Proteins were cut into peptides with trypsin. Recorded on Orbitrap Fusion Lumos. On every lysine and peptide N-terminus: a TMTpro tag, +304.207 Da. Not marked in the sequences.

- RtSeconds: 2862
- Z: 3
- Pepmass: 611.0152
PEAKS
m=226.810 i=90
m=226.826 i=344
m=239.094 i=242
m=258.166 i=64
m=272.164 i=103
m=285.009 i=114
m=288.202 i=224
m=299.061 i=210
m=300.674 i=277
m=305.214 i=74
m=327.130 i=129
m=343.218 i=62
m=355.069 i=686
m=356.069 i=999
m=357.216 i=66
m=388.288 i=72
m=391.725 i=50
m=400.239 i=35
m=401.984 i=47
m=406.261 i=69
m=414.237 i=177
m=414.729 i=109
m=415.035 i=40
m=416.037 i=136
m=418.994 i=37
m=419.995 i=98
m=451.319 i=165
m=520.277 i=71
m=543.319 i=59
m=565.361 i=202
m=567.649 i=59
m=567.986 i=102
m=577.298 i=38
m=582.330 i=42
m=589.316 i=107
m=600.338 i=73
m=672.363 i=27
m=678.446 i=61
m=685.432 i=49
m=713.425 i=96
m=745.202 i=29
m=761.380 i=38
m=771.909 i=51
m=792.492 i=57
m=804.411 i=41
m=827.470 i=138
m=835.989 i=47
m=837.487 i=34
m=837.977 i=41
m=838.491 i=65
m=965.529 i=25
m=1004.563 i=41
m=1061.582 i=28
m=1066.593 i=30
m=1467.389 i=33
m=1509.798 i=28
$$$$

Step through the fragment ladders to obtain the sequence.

Precursor at m/z 611.0152 and 3+, hence neutral mass 1830.024 Da.

Stepping through the y ions from the C-terminus, beginning from water plus a proton (19.018):
y1 451.319: +432.301 = K(+304.21)
y2 565.361: +114.042 = N
y3 678.446: +113.085 = L/I
y4 792.492: +114.046 = N
y6 1004.563: +212.071 = a gap, perhaps D + P
Last y -> MH+ (whole peptide): 826.47 = an unresolved gap

b ladder (N-terminus first), start = proton (1.007):
b1 406.261: +405.254 = T with the terminal +304.21
b2 543.319: +137.058 = H
b3 600.338: +57.019 = G
b4 713.425: +113.087 = L/I
b5 827.470: +114.045 = N

Partial sequence: THGLN{212.071}NLNK. L is written for L/I.

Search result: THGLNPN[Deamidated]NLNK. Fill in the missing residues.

The gap of 212.071 is PN[Deamidated], calculated 212.080.
Total: 1830.024 Da calculated, 1830.024 Da from the precursor.

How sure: 0.95
Peak annotations:
272.164,b2^2+
300.674,b3^2+
305.214,whole tag
327.130,internal NPN[Deamidated]
357.216,b4^2+
406.261,b1
414.237,b5^2+
451.319,y1
520.277,b7^2+
543.319,b2
565.361,y2
577.298,b8^2+
582.330,b3-18
600.338,b3
678.446,y3
685.432,a4
713.425,b4
792.492,y4
827.470,b5
1004.563,y6